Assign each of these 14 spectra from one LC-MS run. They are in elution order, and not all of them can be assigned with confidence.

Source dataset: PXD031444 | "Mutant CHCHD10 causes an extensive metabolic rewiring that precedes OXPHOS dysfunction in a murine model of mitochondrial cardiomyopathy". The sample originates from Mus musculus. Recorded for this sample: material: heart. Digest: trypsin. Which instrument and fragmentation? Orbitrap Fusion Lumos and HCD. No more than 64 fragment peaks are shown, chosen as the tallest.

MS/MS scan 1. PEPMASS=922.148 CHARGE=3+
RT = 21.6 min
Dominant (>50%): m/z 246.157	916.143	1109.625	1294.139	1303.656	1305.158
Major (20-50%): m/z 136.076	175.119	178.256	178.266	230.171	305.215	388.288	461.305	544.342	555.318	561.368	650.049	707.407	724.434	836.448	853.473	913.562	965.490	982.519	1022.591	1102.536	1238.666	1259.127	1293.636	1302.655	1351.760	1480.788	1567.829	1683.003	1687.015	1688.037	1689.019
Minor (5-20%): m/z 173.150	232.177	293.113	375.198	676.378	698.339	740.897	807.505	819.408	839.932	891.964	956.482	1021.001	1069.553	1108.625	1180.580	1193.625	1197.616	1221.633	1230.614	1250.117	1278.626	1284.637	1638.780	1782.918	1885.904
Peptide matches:
1) QK(+304.21)YEESQSELESSQK(+304.21)EAR (very high, 99%)
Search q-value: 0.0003
Order not shown by the fragments: Q1-K2, S13-Q14
Fragment ions:
mz,ion
136.076,Imm-Y
175.119,y1
246.157,y2
293.113,internal YE
305.215,cleaved tag
375.198,y3
544.342,b2-NH3
555.318,y7(2+)
561.368,b2
676.378,y9(2+)
698.339,b9-H2O(2+)
707.407,b3-NH3
724.434,b3
740.897,y10(2+)
807.505,y4
819.408,b11-H2O(2+)
836.448,b4-NH3
839.932,y12-NH3(2+)
853.473,b4
891.964,y13(2+)
916.143,precursor-H2O(3+)
956.482,y14(2+)
965.490,b5-NH3
982.519,b5
1021.001,y15(2+)
1022.591,y6
1069.553,b6
1102.536,y16(2+)
1109.625,y7
1180.580,b7-NH3
1197.616,b7
1221.633,y8-NH3
1238.666,y8
1284.637,b8
1351.760,y9
1480.788,y10
1567.829,y11
1638.780,b11-NH3
1782.918,y13

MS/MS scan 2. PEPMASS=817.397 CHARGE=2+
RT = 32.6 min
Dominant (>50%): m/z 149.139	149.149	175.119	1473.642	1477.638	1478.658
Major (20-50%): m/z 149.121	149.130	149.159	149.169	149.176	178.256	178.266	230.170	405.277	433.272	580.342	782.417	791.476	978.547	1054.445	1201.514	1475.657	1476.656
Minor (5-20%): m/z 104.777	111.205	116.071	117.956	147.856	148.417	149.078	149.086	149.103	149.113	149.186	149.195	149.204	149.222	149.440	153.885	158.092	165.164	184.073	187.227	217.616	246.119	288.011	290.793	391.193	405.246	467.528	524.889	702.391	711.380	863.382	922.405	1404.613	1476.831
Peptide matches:
1) (+304.21)-QFMAC(+57.02)TQASER isolated at M+1 (very high, 99%)
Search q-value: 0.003
Protein: DCN1-like protein 2 (Dcun1d2, Q8BZJ7)
Organism: Mus musculus
Order not shown by the fragments: C5-A8, S9-E10
Fragment ions:
mz,ion
158.092,y1-NH3
175.119,y1
391.193,y3
405.277,a1
433.272,b1
580.342,b2
711.380,b3
782.417,b4
922.405,y8

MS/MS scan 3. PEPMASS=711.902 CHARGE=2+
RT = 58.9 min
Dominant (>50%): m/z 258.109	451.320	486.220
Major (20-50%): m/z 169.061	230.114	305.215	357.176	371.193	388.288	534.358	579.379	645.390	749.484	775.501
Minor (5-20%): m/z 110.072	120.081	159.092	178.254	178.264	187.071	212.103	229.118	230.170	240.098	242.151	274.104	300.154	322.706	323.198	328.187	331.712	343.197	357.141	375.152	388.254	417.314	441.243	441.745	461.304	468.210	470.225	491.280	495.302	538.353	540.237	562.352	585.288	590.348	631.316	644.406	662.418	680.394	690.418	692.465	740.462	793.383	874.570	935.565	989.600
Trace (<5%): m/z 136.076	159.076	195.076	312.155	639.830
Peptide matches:
1) SADTLWGIQK(+304.21) (very high, 99%)
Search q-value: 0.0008
Protein: L-lactate dehydrogenase A chain (Ldha, P06151)
Organism: Mus musculus
Order not shown by the fragments: S1-A2
Fragment ions:
mz,ion
159.076,b2
159.092,Imm-W
274.104,b3
305.215,cleaved tag
357.141,b4-H2O
375.152,b4
451.320,y1
470.225,b5-H2O
562.352,y2-NH3
579.379,y2
692.465,y3
749.484,y4
935.565,y5

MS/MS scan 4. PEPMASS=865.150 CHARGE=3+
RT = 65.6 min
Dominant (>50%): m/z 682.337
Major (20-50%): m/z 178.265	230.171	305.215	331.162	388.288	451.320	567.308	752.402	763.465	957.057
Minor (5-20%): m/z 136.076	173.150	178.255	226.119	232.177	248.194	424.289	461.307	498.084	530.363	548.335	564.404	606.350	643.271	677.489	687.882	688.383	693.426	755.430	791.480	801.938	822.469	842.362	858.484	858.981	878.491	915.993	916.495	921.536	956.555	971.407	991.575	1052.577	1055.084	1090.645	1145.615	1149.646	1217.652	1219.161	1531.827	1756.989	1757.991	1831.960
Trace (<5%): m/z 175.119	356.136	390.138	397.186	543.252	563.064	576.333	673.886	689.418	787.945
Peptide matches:
1) (+304.21)-FDDP(+15.99)K(+304.21)FEVIDK(+304.21)PQS (low, 55%)
2) something else (low, 45%)
Fragment ions:
mz,ion
305.215,cleaved tag
331.162,y3
424.289,a1
567.308,b2
682.337,b3
687.882,b6(2+)
688.383,b6(2+)+i
693.426,internal P(+15.99)K(+304.21)F
752.402,b7(2+)
763.465,y4
801.938,b8(2+)
822.469,internal P(+15.99)K(+304.21)FE
858.484,b9(2+)
858.981,b9(2+)+i
878.491,y5
915.993,b10(2+)
916.495,b10(2+)+i
921.536,internal P(+15.99)K(+304.21)FEV
956.555,y11(2+)
991.575,y6
1090.645,y7

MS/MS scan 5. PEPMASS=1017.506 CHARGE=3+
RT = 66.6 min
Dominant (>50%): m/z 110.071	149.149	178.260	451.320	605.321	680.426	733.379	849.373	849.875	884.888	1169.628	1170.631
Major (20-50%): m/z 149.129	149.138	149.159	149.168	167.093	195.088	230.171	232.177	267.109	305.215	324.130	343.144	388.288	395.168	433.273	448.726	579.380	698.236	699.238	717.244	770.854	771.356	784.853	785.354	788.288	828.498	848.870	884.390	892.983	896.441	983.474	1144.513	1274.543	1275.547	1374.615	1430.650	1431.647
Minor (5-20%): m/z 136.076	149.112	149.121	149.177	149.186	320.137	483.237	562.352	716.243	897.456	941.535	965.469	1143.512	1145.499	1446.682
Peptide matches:
1) (+304.21)-QGDQYSC(+57.02)MVGHEALPMNFTQK(+304.21) isolated at M+1 (very high, 99%)
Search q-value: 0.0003
Order not shown by the fragments: G2-D3, V9-E12, P15-M16, N17-F18
Fragment ions:
mz,ion
110.071,Imm-H
136.076,Imm-Y
305.215,cleaved tag
324.130,internal GHE
343.144,internal PMN
395.168,internal GHEA
433.273,b1
451.320,y1
562.352,y2-NH3
579.380,y2
605.321,b3
680.426,y3
733.379,b4
848.870,b12(2+)
849.373,b12(2+)+i
849.875,b12(2+)+2i
884.390,b13(2+)
884.888,b13(2+)+i
896.441,b5
941.535,y5
965.469,b6-H2O
983.474,b6
1143.512,b7
1144.513,b7+i
1169.628,y7
1170.631,y7+i
1274.543,b8
1275.547,b8+i

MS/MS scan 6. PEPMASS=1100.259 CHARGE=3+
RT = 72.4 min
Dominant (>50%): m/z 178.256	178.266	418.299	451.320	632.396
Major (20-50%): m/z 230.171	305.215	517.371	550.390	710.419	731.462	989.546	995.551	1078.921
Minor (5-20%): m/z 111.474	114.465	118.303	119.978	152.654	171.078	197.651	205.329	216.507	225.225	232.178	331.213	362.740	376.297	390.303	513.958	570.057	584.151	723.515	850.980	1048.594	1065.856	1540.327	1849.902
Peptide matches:
1) (+304.21)-LVDVEEM(+15.99)NYLASK(+304.21)GEGEVC(+57.02)VK(+304.21) isolated at M+1 (very high, 98%)
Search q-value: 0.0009
Protein: Long-chain-fatty-acid--CoA ligase 1 (Acsl1, P41216)
Organism: Mus musculus
Order not shown by the fragments: M7-A11, S12-E15, G16-V18
Fragment ions:
mz,ion
305.215,cleaved tag
390.303,a1
418.299,b1
451.320,y1
517.371,b2
550.390,y2
632.396,b3
710.419,y3
731.462,b4
850.980,y10(2+)
989.546,b6
995.551,y6

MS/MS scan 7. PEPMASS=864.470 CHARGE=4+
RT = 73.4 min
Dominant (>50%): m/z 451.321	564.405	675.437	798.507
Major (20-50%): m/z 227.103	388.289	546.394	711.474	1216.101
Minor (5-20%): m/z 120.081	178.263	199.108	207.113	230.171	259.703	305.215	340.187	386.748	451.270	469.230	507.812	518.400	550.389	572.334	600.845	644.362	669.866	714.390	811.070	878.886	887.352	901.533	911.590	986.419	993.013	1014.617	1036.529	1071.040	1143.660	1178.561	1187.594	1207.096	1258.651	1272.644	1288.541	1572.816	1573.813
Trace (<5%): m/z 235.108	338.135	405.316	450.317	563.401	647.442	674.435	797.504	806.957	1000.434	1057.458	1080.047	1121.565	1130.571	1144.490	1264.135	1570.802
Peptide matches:
1) K(+304.21)IEPELEGSSAVTSHDSSTNGLISFIK(+304.21) (high, 85%)
2) (+304.21)-KIEPELEGSSAVTSHDSSTNGLISFIK(+304.21) (very low, 15%)
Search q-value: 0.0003
Protein: Glucose-6-phosphate isomerase (Gpi, P06745)
Organism: Mus musculus
Order not shown by the fragments: K1-I2, S10-D16
Fragment ions (best match):
mz,ion
120.081,Imm-F
199.108,internal EP-CO
207.113,internal SF-CO
227.103,internal EP
235.108,internal SF
305.215,cleaved tag
340.187,internal IEP
386.748,b4(2+)
405.316,a1
451.270,b5(2+)
451.321,y1
469.230,internal IEPE
507.812,b6(2+)
518.400,a2
546.394,b2
564.405,y2
572.334,b7(2+)
600.845,b8(2+)
644.362,b9(2+)
647.442,a3
675.437,b3
711.474,y3
714.390,b11-H2O(2+)
798.507,y4
811.070,b21(3+)
901.533,b5
911.590,y5
993.013,b16(2+)
1014.617,b6
1036.529,b17(2+)
1071.040,b18-H2O(2+)
1080.047,b18(2+)
1121.565,b19-H2O(2+)
1130.571,b19(2+)
1143.660,b7
1187.594,b20(2+)
1207.096,b21-H2O(2+)
1216.101,b21(2+)
1264.135,b22-NH3(2+)
1272.644,b22(2+)

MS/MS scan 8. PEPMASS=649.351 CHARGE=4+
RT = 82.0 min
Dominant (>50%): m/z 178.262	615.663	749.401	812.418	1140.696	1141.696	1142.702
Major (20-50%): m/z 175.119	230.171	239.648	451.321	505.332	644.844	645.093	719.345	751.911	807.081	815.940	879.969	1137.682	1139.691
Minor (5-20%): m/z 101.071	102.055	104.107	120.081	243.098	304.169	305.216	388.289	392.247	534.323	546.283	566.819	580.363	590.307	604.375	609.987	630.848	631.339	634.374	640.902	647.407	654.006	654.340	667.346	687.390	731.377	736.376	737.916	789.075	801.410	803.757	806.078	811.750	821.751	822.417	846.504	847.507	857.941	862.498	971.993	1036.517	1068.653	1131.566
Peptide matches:
1) (+304.21)-SLEDLNRQLEQQVEEFRR isolated at M+1 (very high, 99%)
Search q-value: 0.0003
Protein: Apolipoprotein A-IV (Apoa4, P06728)
Organism: Mus musculus
Order not shown by the fragments: L5-R7, F16-R17
Fragment ions:
mz,ion
101.071,Imm-Q
102.055,Imm-E
120.081,Imm-F
175.119,y1
239.648,y3(2+)
304.169,y4(2+)
305.216,cleaved tag
392.247,b1
505.332,b2
546.283,y8(2+)
566.819,b7(2+)
590.307,y4-NH3
615.663,y14(3+)
630.848,b8(2+)
634.374,b3
644.844,precursor-NH3(4+)
645.093,precursor-NH3(4+)+i
654.006,y15(3+)
654.340,y15(3+)+i
667.346,y10(2+)
687.390,b9(2+)
719.345,y5-NH3
731.377,y11(2+)
736.376,y5
749.401,b4
751.911,b10(2+)
815.940,b11(2+)
857.941,y13-NH3(2+)
879.969,b12(2+)
971.993,y15-NH3(2+)
1036.517,y16-NH3(2+)

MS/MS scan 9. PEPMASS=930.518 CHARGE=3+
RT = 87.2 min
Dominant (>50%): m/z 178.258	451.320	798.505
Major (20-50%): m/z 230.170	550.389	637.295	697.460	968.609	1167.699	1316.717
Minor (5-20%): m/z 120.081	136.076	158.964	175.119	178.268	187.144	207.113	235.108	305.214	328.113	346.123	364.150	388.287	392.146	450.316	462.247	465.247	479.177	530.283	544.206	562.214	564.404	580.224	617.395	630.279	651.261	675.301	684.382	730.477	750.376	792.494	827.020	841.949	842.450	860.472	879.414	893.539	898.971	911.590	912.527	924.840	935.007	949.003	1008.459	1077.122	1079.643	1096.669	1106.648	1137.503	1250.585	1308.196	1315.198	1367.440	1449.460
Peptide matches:
1) (+304.21)-C(+57.02)GDLEEELK(+304.21)NVTNNLK(+304.21) isolated at M+1 (very high, 99%)
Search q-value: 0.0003
Protein: Tropomyosin alpha-4 chain (Tpm4, Q6IRU2)
Organism: Mus musculus
Order not shown by the fragments: G2-D3
Fragment ions:
mz,ion
305.214,cleaved tag
451.320,y1
465.247,b1
564.404,y2
637.295,b3
750.376,b4
792.494,y4
841.949,b9(2+)
842.450,b9(2+)+i
879.414,b5
893.539,y5
898.971,b10(2+)
1008.459,b6
1106.648,y7
1137.503,b7
1250.585,b8

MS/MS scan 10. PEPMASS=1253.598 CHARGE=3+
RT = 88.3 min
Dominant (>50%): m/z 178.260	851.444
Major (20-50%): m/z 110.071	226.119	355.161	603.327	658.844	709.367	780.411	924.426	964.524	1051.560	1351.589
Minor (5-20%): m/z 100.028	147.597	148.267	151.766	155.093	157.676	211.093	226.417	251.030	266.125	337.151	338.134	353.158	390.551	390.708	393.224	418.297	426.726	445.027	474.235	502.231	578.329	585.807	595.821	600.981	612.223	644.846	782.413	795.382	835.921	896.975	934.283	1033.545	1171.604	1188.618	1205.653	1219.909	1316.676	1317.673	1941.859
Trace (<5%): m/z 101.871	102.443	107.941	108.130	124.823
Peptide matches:
1) (+304.21)-LC(+57.02)MAALSHQPQEFPTYVEPTNDEIC(+57.02)EAFR isolated at M+1 (very high, 98%)
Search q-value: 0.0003
Protein: Vitamin D-binding protein (Gc, P21614)
Organism: Mus musculus
Order not shown by the fragments: P10-E12, F13-E18, P19-D22, I24-E26, A27-R29
Fragment ions:
mz,ion
110.071,Imm-H
226.119,internal QP
266.125,internal HQ
337.151,internal PQE-H2O
353.158,internal SHQ
355.161,internal PQE
393.224,y3
418.297,b1
502.231,internal PQEF
578.329,b2
585.807,b8-H2O(2+)
658.844,b9(2+)
709.367,b3
780.411,b4
795.382,y6
835.921,b12(2+)
851.444,b5
924.426,y7
964.524,b6
1033.545,b7-H2O
1051.560,b7
1188.618,b8
1316.676,b9
1317.673,b9+i
1351.589,y11

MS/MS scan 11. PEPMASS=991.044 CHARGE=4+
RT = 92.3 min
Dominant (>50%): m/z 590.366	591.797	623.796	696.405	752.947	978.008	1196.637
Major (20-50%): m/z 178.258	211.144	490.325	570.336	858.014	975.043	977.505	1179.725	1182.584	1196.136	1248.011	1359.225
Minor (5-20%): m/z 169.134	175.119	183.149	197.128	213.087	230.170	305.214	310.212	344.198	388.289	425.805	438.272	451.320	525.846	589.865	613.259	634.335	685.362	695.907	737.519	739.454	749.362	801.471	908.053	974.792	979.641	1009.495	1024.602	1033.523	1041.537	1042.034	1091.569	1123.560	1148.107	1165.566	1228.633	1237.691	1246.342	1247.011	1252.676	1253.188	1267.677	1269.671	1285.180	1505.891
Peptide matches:
1) (+304.21)-K(+304.21)LEAEPDLPLVQ(+0.98)PVFITVDPERDDVAAM(+15.99)AR isolated at M+1 (moderate, 65%)
2) (+304.21)-K(+304.21)LEAEPDLPLVQPVFITVDPERDDVAAM(+15.99)AR isolated at M+2 (very low, 25%)
Protein: Protein SCO2 homolog, mitochondrial (Sco2, Q8VCL2)
Organism: Mus musculus
Fragment ions (best match):
mz,ion
175.119,y1
305.214,cleaved tag
310.212,internal PLV
344.198,internal PVF
425.805,b2(2+)
490.325,b3(2+)
525.846,b4(2+)
570.336,y6-CH4SO
590.366,b5(2+)
591.797,y11-CH4SO(2+)
613.259,internal PERDD
623.796,y11(2+)
634.335,y6
685.362,y7-CH4SO
696.405,b7(2+)
737.519,b1
749.362,y7
752.947,b8(2+)
801.471,b9(2+)
858.014,b10(2+)
974.792,precursor-CH4SO(4+)
975.043,precursor-CH4SO(4+)+i
977.505,y18-CH4SO(2+)
978.008,y18-CH4SO(2+)+i
979.641,b3
1009.495,y18(2+)
1123.560,y20(2+)
1179.725,b5
1182.584,y11-CH4SO
1196.637,y22-CH4SO(2+)
1228.633,y22(2+)
1285.180,y23(2+)

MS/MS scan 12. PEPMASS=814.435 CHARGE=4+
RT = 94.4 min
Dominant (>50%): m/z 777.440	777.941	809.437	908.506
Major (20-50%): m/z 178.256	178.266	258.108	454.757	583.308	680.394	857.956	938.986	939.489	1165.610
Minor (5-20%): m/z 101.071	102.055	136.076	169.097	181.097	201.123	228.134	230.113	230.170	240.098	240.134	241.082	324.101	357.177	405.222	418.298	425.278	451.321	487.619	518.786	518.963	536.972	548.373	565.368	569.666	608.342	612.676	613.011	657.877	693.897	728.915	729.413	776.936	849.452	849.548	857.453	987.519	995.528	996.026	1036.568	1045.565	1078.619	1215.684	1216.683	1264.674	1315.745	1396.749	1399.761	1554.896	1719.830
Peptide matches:
1) (+304.21)-LFDEVQEVIYC(+57.02)PAAVHNDLEK(+304.21)R isolated at M+1 (very high, 99%)
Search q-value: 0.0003
Protein: Secernin-3 (Scrn3, Q3TMH2)
Organism: Mus musculus
Order not shown by the fragments: N17-D18, L19-R22
Fragment ions:
mz,ion
101.071,Imm-Q
102.055,Imm-E
136.076,Imm-Y
169.097,internal PA
228.134,internal VQ
230.113,internal QE-CO
240.098,internal QE-H2O
240.134,internal PAA
258.108,internal QE
324.101,internal YC(+57.02)
357.177,internal EVQ
418.298,b1
425.278,y4(2+)
565.368,b2
608.342,y7(2+)
657.877,y8(2+)
680.394,b3
728.915,y10(2+)
729.413,y10(2+)+i
777.440,y11(2+)
777.941,y11(2+)+i
809.437,b4
849.548,y4
857.453,y12(2+)
857.956,y12(2+)+i
908.506,b5
938.986,y13(2+)
939.489,y13(2+)+i
995.528,y14(2+)
996.026,y14(2+)+i
1036.568,b6
1078.619,y6
1165.610,b7
1215.684,y7
1216.683,y7+i
1264.674,b8

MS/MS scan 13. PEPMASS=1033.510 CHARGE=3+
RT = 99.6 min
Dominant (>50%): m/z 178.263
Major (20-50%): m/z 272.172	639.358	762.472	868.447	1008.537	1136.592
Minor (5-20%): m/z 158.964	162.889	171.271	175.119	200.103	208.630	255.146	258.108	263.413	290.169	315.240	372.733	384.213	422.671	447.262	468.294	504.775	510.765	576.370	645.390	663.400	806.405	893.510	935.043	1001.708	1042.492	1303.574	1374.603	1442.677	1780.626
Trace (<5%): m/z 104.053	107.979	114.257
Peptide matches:
1) (+304.21)-GTLSVMDQFAQEIATC(+57.02)SSNN(+0.98)GNPVPR (high, 90%)
Protein: Basal cell adhesion molecule (Bcam, Q9R069)
Organism: Mus musculus
Order not shown by the fragments: G1-L3, F9-I13, T15-C16, S17-N20, G21-N22, P23-V24
Fragment ions:
mz,ion
104.053,Imm-M
175.119,y1
200.103,internal AQ
255.146,y2-NH3
258.108,internal QE
272.172,y2
468.294,y4
576.370,b3
639.358,y6
645.390,b4-H2O
663.400,b4
762.472,b5
893.510,b6
1008.537,b7
1042.492,y10
1136.592,b8
1303.574,y12
1374.603,y13

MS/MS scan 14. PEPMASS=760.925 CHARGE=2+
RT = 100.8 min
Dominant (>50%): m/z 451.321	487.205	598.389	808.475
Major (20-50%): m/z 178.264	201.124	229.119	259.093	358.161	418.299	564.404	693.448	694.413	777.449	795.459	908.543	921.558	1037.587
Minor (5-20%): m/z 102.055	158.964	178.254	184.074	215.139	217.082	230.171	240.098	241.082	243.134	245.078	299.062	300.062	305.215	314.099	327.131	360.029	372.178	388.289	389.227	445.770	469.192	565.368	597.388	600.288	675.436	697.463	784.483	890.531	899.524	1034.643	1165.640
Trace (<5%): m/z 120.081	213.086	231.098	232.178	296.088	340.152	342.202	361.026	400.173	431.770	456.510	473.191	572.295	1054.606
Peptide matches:
1) DIEEIIDELK(+304.21) (very high, 99%)
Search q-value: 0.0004
Protein: NADH dehydrogenase [ubiquinone] flavoprotein 2, mitochondrial (Ndufv2, Q9D6J6)
Organism: Mus musculus
Order not shown by the fragments: D1-I2
Fragment ions:
mz,ion
102.055,Imm-E
201.124,a2
215.139,internal IE-CO
217.082,internal DE-CO
229.119,b2
231.098,internal EE-CO
241.082,internal EE-H2O
243.134,internal IE
245.078,internal DE
259.093,internal EE
305.215,cleaved tag
340.152,b3-H2O
342.202,internal IID
358.161,b3
372.178,internal IEE
451.321,y1
469.192,b4-H2O
487.205,b4
564.404,y2
572.295,a5
600.288,b5
675.436,y3-H2O
693.448,y3
808.475,y4
921.558,y5
1034.643,y6